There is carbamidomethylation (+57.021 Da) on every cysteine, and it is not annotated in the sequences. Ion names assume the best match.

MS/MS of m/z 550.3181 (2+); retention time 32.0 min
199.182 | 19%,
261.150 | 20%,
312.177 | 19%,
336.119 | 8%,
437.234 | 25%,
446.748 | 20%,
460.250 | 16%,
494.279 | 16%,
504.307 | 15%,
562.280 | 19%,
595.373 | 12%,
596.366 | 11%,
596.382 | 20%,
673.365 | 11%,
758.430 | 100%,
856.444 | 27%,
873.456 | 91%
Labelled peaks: 312.18: y2 +HR, 595.37: y5 +GLI, 758.43: y6 +Y, 873.46: y7 +D, 437.23: y7(2+), 562.28: b5, 199.18: a2, 336.12: internal-DYG
Candidate sequences:
#1 LLDYGLIHR	0.99
Modified residues: none | Molecular formula: C51H82N14O13 | Share of listed intensity explained: 65% | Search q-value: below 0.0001 | Species: Brucella abortus | Residues whose order the peaks leave open: H8-R9

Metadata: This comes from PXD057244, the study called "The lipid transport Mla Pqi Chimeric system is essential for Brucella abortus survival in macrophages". Organism(s): Brucella abortus. Conditions of this sample: material: cell lysate; extract: Strep-tag affinity pull-down of MpcA (MagStrep XT beads). The peptides result from digestion with trypsin. Which instrument? timsTOF Pro.